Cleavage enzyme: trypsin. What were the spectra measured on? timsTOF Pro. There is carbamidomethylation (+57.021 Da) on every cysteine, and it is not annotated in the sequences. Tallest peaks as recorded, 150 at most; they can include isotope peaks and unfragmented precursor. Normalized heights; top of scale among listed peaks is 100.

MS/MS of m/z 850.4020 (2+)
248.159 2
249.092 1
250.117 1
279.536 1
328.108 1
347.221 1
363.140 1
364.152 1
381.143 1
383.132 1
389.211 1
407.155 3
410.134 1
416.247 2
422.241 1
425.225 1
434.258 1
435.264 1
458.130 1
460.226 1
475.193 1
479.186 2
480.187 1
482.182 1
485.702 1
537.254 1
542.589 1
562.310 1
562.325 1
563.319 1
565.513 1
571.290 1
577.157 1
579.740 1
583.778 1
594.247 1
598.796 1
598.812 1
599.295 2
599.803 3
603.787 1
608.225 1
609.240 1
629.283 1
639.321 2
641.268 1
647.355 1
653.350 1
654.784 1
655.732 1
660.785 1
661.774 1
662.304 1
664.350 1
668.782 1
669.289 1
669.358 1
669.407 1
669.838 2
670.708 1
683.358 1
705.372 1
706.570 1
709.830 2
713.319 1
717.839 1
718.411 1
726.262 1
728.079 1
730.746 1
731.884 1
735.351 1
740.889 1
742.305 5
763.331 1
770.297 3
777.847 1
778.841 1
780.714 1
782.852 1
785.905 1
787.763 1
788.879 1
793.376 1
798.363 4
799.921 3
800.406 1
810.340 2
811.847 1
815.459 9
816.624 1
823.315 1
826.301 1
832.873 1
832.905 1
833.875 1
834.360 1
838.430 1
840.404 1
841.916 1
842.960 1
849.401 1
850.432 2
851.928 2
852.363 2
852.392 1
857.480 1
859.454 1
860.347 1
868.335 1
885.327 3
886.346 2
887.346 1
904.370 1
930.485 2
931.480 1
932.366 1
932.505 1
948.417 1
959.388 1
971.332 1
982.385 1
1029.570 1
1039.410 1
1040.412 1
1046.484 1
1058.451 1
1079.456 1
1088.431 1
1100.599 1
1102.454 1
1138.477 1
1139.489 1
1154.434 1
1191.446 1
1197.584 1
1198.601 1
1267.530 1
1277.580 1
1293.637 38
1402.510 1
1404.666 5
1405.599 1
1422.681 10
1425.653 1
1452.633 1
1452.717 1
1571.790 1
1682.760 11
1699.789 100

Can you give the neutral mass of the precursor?
It comes to 1698.789 Da, via (m/z − 1.00728) × 2.

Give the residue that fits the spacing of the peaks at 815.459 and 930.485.
The gap is 115.026, which matches aspartate (D), residue mass 115.027.

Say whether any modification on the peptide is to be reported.
No modifications to list.

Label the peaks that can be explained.
prec at 1699.79; y12 at 1293.64; y13 at 1422.68; y8 at 815.46; y13-18 at 1404.67; b3 at 407.16; b7 at 885.33; PHED internal at 479.19; y2 at 248.16; y4-18 at 416.25; y9 at 930.49; y4 at 434.26; PHED internal M+1 at 480.19; y14(2+) at 793.38; b5 at 641.27; b9 M+1 at 1040.41; y7 at 718.41; b9 at 1039.41; a2 at 250.12; y4 M+1 at 435.26; b13 at 1452.63; y11(2+) at 598.80; b10 M+1 at 1139.49; b8 at 982.39; b10 at 1138.48

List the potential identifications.
NYEPHEDPGVQSVTK (prob. 0.99)